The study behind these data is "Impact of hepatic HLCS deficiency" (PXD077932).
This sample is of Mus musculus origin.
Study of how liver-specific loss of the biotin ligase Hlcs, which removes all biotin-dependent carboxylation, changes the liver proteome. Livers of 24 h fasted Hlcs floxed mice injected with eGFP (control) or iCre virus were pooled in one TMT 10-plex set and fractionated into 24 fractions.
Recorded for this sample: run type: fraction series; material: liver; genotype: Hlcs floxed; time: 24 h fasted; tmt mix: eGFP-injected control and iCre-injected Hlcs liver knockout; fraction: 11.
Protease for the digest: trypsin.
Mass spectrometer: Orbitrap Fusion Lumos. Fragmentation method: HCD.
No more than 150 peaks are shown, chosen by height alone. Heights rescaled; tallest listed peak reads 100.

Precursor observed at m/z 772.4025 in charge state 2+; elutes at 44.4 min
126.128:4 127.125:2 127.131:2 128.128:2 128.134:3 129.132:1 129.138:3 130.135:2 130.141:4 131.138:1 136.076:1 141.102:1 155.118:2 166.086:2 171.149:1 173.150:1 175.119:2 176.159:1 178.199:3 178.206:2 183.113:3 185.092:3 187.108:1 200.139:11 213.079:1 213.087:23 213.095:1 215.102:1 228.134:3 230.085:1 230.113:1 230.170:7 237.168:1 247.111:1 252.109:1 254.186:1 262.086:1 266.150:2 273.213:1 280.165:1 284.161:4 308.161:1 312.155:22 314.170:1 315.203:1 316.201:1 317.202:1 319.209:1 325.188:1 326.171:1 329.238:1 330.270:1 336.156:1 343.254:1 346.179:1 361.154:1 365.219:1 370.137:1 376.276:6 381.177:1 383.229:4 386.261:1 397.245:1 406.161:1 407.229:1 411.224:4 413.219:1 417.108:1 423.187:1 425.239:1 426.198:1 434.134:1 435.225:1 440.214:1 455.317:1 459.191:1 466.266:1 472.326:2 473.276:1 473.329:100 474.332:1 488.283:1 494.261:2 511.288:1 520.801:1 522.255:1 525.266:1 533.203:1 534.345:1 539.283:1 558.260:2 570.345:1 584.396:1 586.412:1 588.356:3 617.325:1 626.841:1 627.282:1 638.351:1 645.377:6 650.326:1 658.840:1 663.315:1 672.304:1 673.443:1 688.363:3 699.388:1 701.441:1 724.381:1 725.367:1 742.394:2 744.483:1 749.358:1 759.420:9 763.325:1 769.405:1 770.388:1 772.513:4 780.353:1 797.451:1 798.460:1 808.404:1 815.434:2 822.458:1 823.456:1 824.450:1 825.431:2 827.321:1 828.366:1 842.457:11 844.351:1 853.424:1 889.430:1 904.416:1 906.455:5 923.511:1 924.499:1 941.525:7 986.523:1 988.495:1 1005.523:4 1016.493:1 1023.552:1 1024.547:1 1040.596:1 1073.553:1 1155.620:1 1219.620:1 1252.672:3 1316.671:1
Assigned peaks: 126.128 reporter ion, 127.125 reporter ion, 127.131 reporter ion, 128.128 reporter ion, 128.134 reporter ion, 129.132 reporter ion, 129.138 reporter ion, 130.135 reporter ion, 130.141 reporter ion, 131.138 reporter ion, 185.092 int PD-CO, 187.108 int DV-CO, 200.139 a2, 213.087 int PD, 215.102 int DV, 228.134 b2, 230.170 cleaved tag, 247.111 int VM[+15.9949], 262.086 int M[+15.9949]N, 308.161 b3-NH3, 312.155 int PDV, 314.170 int DVV, 325.188 b3, 326.171 int LPD, 346.179 int VVM[+15.9949], 361.154 int VM[+15.9949]N, 376.276 y1, 411.224 int PDVV, 423.187 b4-NH3, 425.239 int LPDV, 434.134 int M[+15.9949]NGD, 440.214 b4, 455.317 y2-H2O, 473.329 y2, 474.332 y2 13C, 494.261 y7-H2O 2+, 511.288 a5, 522.255 b5-NH3, 539.283 b5, 558.260 int PDVVM[+15.9949], 570.345 y3-H2O, 588.356 y3, 626.841 y10-CH4SO 2+, 638.351 b6, 645.377 y4, 650.326 y10-NH3 2+, 658.840 y10 2+, 672.304 int PDVVM[+15.9949]N, 742.394 y5-NH3, 759.420 y5, 842.457 y6-CH4SO, 889.430 y6-NH3, 906.455 y6, 941.525 y7-CH4SO, 988.495 y7-NH3, 1005.523 y7, 1040.596 y8-CH4SO, 1155.620 y9-CH4SO, 1219.620 y9, 1252.672 y10-CH4SO, 1316.671 y10
ID: NLPDVVM[+15.9949]NGDPK[+229.1629] - 99%
Calculated monoisotopic mass: 1542.7915 Da
Explained intensity: 78%
Bonds covered: 10 of 11
Source protein: Cysteine desulfurase (Nfs1, Q9Z1J3)
Taxon: Mus musculus
Order not shown by the fragments: N1-L2